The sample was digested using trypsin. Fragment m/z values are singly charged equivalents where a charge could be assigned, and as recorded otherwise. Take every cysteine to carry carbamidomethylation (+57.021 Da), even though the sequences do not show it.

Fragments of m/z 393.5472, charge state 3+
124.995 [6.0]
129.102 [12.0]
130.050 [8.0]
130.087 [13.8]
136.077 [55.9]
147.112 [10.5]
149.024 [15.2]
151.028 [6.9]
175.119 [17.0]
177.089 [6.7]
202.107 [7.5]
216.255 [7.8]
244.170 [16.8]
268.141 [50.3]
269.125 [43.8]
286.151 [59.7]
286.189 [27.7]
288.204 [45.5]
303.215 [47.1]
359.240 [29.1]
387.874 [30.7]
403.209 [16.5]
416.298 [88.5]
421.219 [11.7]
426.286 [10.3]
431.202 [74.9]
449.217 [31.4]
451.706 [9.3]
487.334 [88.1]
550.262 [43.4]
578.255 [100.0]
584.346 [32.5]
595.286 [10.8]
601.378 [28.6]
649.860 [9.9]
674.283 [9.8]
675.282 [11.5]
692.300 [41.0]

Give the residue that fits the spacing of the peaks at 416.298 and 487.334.
Measured gap 71.036 versus residue mass 71.037: a match to alanine (A).

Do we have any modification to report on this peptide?
No modification to report.

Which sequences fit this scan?
1) ERYENAIRK 0.99

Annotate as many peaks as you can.
129.102 y1-H2O; 130.087 y1-NH3; 136.077 immonium Y; 147.112 y1; 244.170 y4²⁺; 268.141 b2-H2O; 269.125 b2-NH3; 286.151 b2; 286.189 y2-NH3; 303.215 y2; 387.874 prec-NH3³⁺; 416.298 y3; 421.219 a3; 431.202 b3-H2O; 449.217 b3; 487.334 y4; 550.262 a4; 578.255 b4; 584.346 y5-NH3; 601.378 y5; 674.283 b5-H2O; 692.300 b5

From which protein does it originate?
Acyl-coenzyme A oxidase (LOC113496636, A0A7E5VTP0, Trichoplusia ni), residues 66 to 74.

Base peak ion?
Ion: b4. m/z: 578.255. Corresponds to the first 4 residues (ERYE), charge 1+.

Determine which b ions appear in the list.
b2, b3, b4 and b5.